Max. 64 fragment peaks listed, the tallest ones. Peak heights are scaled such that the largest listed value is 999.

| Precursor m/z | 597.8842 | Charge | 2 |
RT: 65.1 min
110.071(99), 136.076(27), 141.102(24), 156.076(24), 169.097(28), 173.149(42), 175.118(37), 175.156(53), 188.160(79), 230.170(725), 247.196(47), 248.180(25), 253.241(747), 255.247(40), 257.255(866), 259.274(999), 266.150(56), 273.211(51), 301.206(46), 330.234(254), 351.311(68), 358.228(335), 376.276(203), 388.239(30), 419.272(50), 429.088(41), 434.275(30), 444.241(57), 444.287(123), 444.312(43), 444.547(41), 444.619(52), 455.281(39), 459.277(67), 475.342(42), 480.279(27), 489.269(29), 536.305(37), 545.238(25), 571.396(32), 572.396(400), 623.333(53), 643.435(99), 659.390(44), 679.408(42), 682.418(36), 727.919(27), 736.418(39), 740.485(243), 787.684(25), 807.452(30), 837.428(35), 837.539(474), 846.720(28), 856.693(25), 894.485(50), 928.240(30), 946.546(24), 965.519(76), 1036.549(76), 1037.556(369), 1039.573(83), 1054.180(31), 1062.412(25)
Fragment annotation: y(1)+ at 376.28; y(2)+ at 475.34; y(3)+ at 572.40; y(4)+ at 643.44; y(5)+ at 740.49; y(6)+ at 837.54; y(6)++ at 419.27; b(1)+ at 358.23; b(2)+ at 455.28; a(1)+ at 330.23; int. PPA at 266.15; whole tag at 230.17
Candidates:
1. (tmt)-QPPAPVK(tmt) (0.99)
PTMs: a TMT 6/10/11-plex tag on the N-terminus and a TMT 6/10/11-plex tag on K7
Theoretical neutral mass: 1193.7538 Da
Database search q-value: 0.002
Protein: Dynein heavy chain, axonemal (MGAL_10B002920, A0A8B6BVQ6)
Residues: 2690-2696
Taxon: Mytilus galloprovincialis
Order not fixed by the main ion series: none
Likely also present: (tmt)-ASALSC(cam)K(tmt), 2+, precursor 597.85. Ions: b(2)+ at 388.24; b(3)+ at 459.28; y(2)+ at 536.31; y(3)+ at 623.33; b(5)+ at 659.39; y(4)+ at 736.42; y(6)+ at 894.49

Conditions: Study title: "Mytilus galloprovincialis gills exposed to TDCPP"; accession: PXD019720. The sample derives from Mytilus galloprovincialis. Recorded for this sample: run type: fraction series; material: gills; mixed conditions: control, solvent control (acetone) and TDCPP 10 µg/L at 7 and 28 days; extract: high pH reversed-phase peptide fraction; fraction: fraction 6. Peptides were produced with trypsin as the protease. Acquired on LTQ Orbitrap Elite.